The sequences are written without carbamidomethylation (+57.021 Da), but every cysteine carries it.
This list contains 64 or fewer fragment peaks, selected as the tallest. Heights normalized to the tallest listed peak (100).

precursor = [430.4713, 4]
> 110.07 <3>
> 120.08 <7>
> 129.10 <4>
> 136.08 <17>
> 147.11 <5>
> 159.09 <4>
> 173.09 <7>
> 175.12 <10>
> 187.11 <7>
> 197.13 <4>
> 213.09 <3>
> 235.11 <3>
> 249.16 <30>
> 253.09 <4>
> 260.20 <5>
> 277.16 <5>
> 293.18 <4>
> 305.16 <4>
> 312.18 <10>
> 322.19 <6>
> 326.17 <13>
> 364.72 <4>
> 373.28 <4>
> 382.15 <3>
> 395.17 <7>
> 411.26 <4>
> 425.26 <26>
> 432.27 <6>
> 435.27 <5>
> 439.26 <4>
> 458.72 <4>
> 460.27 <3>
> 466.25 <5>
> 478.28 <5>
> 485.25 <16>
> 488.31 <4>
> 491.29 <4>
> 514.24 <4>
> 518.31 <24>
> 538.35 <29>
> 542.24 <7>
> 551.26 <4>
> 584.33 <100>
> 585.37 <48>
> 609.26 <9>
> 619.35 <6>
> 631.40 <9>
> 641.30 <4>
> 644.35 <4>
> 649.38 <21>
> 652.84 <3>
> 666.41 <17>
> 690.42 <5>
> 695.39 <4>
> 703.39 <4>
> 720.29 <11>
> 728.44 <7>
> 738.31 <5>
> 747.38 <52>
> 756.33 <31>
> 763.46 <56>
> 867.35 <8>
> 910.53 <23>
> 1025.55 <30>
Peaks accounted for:
y6 763.46
y8 1025.55
y4 538.35
y3 425.26
y7 910.53
y5-NH3 649.38
y5 666.41
y1 175.12
y2 312.18
immonium F 120.08
a2 173.09
internal AAHD 395.17
y11²⁺ 652.84
immonium H 110.07
Possible peptides: {"AEDVAAHDFPQLLHR": "near certain"}
Chemical formula: C76H115N23O23 | Monoisotopic mass: 1717.8536 Da | Precursor mass error: +1.4 ppm | Intensity explained: 32% | Bond coverage: 9 of 14 | Taxon: Toxoplasma gondii | Observed mass: 1717.856 Da | Residues the ladder does not order: A1-V4, A5-H7

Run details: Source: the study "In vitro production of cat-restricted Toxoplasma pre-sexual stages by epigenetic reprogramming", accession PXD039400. The study's record names Homo sapiens and Toxoplasma gondii RH. Recorded for this sample: strain: RH AP2XII-1 mAID / AP2XI-2 mAID; material: infected human foreskin fibroblast cells; genotype: AP2XII-1 and AP2XI-2 conditional double knockdown (auxin-inducible degron); treatment: indole-3-acetic acid (AP2 depletion); time: 48 h; medium: DMEM with 10% fetal bovine serum. The peptides come from proteins digested with trypsin. The peptides were measured on Q Exactive HF.